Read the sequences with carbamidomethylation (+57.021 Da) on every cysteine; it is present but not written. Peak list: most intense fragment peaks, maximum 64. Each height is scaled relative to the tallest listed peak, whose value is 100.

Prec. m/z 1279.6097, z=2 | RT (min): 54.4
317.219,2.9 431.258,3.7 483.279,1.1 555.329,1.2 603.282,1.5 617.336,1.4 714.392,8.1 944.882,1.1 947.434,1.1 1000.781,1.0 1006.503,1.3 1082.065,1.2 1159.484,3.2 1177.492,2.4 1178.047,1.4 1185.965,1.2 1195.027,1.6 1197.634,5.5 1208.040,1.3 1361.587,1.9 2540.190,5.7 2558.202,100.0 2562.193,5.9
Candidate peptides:
#1 AVSEDVSNGSSGSPSPGDTLPWNLGK (60%)
#2 something else (40%)
Precursor neutral mass: 2557.205 Da
What each peak is: 317.219 = y3, 431.258 = y4, 617.336 = y5, 714.392 = y6, 1159.484 = b13-H2O, 1177.492 = b13, 1197.634 = y11, 1361.587 = b15, 2558.202 = precursor

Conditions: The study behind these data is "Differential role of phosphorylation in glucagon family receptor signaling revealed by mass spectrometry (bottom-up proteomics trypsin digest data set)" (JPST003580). The sample material stems from Homo sapiens. The sample: strain: FreeStyle 293-F; material: cells; treatment: biotinylated GCGR antagonist; dose: 1 µM; time: 10 min. Cleavage enzyme: trypsin.